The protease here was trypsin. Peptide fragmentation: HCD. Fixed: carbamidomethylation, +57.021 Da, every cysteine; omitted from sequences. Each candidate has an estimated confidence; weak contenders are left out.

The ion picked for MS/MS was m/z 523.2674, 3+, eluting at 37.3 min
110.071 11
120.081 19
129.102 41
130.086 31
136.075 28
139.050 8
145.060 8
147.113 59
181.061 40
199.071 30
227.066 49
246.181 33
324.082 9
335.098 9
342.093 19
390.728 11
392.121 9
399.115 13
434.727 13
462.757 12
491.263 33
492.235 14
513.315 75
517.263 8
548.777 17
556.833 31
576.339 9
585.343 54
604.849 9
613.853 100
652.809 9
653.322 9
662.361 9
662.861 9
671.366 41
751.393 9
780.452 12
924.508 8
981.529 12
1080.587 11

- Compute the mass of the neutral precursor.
  1566.780 Da, found by subtracting 1.00728 from the m/z and multiplying the difference by 3.

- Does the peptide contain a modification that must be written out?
  Yes; cyclisation to pyroglutamate on the N-terminus.

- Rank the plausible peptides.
  [Gln->pyro-Glu]-QDDGGSPIRHYLVK, almost certain

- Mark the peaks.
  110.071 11 immonium H
120.081 19 none
129.102 41 y1-H2O
130.086 31 y1-NH3
136.075 28 immonium Y
139.050 8 none
145.060 8 int(GS)
147.113 59 y1
181.061 40 none
199.071 30 a2
227.066 49 b2
246.181 33 y2
324.082 9 b3-H2O
335.098 9 none
342.093 19 b3
390.728 11 none
392.121 9 none
399.115 13 b4
434.727 13 none
462.757 12 none
491.263 33 none
492.235 14 none
513.315 75 y8(2+)
517.263 8 p-H2O(3+)
548.777 17 none
556.833 31 y9(2+)
576.339 9 y10-H2O(2+)
585.343 54 y10(2+)
604.849 9 y11-H2O(2+)
613.853 100 y11(2+)
652.809 9 b12-H2O(2+)
653.322 9 none
662.361 9 y12-H2O(2+)
662.861 9 y12-H2O(2+) iso1
671.366 41 y12(2+)
751.393 9 none
780.452 12 int(PIRHYL)
924.508 8 none
981.529 12 none
1080.587 11 none

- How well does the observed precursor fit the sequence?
  m/z (calc) = 523.2670; error = +0.8 ppm.

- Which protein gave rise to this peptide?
  Neural cell adhesion molecule 1 (Ncam1, P13595, Mus musculus), residues 625 to 638 (not unique: other genes encoding it, 1).

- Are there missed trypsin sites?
  Missed sites: 1, after R9.

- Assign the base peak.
  The annotation at m/z 613.853 is y11(2+), which stands for the last 11 residues (GGSPIRHYLVK), charge 2+.